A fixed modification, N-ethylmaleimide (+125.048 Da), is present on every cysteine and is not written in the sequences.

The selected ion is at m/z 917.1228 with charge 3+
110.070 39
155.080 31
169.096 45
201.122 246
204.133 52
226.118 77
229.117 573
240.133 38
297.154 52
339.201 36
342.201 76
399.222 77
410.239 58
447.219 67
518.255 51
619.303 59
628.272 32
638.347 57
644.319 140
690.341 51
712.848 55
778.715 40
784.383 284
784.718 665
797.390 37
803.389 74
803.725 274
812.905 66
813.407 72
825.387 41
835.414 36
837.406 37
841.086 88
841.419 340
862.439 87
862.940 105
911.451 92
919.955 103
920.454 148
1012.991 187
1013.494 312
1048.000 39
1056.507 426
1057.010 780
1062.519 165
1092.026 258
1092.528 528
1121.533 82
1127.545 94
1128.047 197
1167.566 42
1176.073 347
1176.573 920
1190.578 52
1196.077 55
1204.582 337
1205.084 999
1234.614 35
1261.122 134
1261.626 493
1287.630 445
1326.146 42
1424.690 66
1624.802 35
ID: VELGPAASWDVSLHPGAPQFATAGGEGK
Estimated confidence: secure
Molecular formula: C123H185N33O39; Calculated monoisotopic mass: 2748.3507 Da; Mass error: -1.5 ppm; Share of listed intensity explained: 71%; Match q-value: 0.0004
Labelled peaks: 1176.57 [y24 2+ M+1], 1057.01 [y21 2+ M+1], 229.12 [b2], 1092.53 [y22 2+ M+1], 1287.63 [y14], 1056.51 [y21 2+], 1176.07 [y24 2+], 1204.58 [y25 2+], 1013.49 [y20 2+ M+1], 1092.03 [y22 2+], 201.12 [a2], 1128.05 [y23 2+ M+1], 1012.99 [y20 2+], 1062.52 [y11], 920.45 [y19 2+ M+1], 644.32 [y14 2+], 1261.12 [y26 2+], 862.94 [y18 2+ M+1], 919.96 [y19 2+], 1127.55 [y23 2+], 911.45 [b9], 841.09 [y26 3+], 862.44 [y18 2+], 226.12 [int. PQ], 399.22 [b4], 342.20 [b3], 803.39 [y25 3+], 813.41 [y17 2+ M+1], 447.22 [y5], 1424.69 [y15], 812.91 [y17 2+], 619.30 [y7], 638.35 [b7], 1196.08 [y25-NH3 2+], 712.85 [y15 2+], 204.13 [y2], 297.15 [int. APQ], 1190.58 [y13], 518.26 [y6], 690.34 [y8], 169.10 [int. PA], 1167.57 [y24-NH3 2+], 1048.00 [y21-NH3 2+], 110.07 [immonium H], 240.13 [int. PAA], 837.41 [y9], 339.20 [int. LGPA], 835.41 [b17-H2O 2+], 1624.80 [y17], 628.27 [int. PAASWD], 155.08 [int. GP]

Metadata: Species in the dataset: Yarrowia lipolytica and Rhodotorula toruloides. The digesting enzyme was trypsin. Fragmentation was carried out by HCD.